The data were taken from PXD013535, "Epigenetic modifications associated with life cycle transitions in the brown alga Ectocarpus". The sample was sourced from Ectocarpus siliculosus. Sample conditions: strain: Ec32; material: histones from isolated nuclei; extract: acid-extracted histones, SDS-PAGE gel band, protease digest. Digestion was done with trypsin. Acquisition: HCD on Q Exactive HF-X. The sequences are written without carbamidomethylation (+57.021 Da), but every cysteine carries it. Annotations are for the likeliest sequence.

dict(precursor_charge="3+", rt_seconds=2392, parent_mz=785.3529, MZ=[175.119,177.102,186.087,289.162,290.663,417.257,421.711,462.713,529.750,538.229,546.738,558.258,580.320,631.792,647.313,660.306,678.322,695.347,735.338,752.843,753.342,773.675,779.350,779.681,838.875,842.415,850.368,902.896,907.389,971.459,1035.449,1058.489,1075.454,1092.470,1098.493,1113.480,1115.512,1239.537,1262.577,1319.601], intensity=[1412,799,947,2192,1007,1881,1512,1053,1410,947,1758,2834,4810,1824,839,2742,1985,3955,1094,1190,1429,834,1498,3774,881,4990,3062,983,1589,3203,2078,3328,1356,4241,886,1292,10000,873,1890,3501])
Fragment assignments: 1115.512 y9+; 842.415 y6+; 580.320 y4+; 1092.470 b12+; 695.347 y5+; 779.681 prec-NH3+++; 1319.601 y11+; 1058.489 y8+; 971.459 y7+; 850.368 b9+; 558.258 y9++; 660.306 y11++; 289.162 y2+; 1035.449 b11+; 678.322 b7+; 1262.577 y10+; 417.257 y3+; 631.792 y10++; 546.738 b12++; 907.389 b10+; 421.711 y6++; 779.350 prec-H2O+++; 753.342 y13++ isotope; 175.119 y1+; 529.750 y8++; 1113.480 y21++; 752.843 y13++; 735.338 b8+; 290.663 y4++; 902.896 y17++; 186.087 int. GQ; 538.229 b12-NH3++; 1098.493 y9-NH3+; 838.875 y15++; 1239.537 b13+
Candidate: KSGYNGAGDGQGFGSEFDYKNR
ID confidence: firm
Modifications: none; Chemical formula: C101H144N30O36; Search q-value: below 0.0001; From protein: Imm downregulated 23 (Esi_0085_0010, D7G7Q2); Location: 162-183; Taxon: Ectocarpus siliculosus; Stretches of unproven order: S2-N5, G6-A7